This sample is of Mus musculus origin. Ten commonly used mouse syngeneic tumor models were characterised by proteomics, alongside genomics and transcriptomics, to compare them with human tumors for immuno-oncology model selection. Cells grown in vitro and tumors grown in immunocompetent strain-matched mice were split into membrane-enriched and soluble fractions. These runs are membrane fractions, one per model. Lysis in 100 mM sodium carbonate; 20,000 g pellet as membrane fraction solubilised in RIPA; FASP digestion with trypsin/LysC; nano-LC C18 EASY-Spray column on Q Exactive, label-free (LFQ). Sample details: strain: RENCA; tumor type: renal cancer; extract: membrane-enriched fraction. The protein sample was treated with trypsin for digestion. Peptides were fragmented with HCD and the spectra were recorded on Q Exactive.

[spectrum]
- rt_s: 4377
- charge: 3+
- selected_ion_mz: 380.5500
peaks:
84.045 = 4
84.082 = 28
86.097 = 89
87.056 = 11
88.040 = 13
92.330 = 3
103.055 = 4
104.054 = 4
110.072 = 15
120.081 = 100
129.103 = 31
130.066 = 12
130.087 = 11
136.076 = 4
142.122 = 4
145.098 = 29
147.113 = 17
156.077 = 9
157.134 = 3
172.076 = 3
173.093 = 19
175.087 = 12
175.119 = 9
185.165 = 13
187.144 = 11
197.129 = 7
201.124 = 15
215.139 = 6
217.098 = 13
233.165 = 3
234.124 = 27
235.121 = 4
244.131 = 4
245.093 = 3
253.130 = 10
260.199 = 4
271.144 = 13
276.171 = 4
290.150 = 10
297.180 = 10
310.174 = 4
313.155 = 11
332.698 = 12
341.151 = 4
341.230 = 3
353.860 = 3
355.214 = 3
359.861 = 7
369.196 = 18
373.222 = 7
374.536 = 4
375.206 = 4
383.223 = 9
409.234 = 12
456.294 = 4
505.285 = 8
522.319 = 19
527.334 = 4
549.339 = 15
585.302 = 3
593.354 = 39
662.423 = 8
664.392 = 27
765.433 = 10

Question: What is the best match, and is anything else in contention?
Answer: NFLTAAIRPH
Match confidence: 0.99
Next best: n/a

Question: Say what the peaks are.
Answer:
  156.077 y1 +H
  253.130 y2 +P
  409.234 y3 +R
  522.319 y4 +I
  593.354 y5 +A
  297.180 y5++
  664.392 y6 +A
  332.698 y6++
  765.433 y7 +T
  383.223 y7++
  375.206 b3 +NFL
  235.121 y2-H2O
  505.285 y4-NH3
  245.093 b2-NH3
  87.056 a1
  234.124 a2
  145.098 TA-CO internal
  173.093 TA internal
  187.144 LT-CO internal
  197.129 LT-H2O internal
  215.139 LT internal
  244.131 TAA internal
  341.230 AIR internal
  86.097 imm L/I
  110.072 imm H
  120.081 imm F

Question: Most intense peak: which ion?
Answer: The peak at m/z 120.081 is assigned to imm F, which represents the immonium ion of phenylalanine.

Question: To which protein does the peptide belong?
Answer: Sterol-4-alpha-carboxylate 3-dehydrogenase, decarboxylating (Nsdhl, Q9R1J0), residues 181 to 190.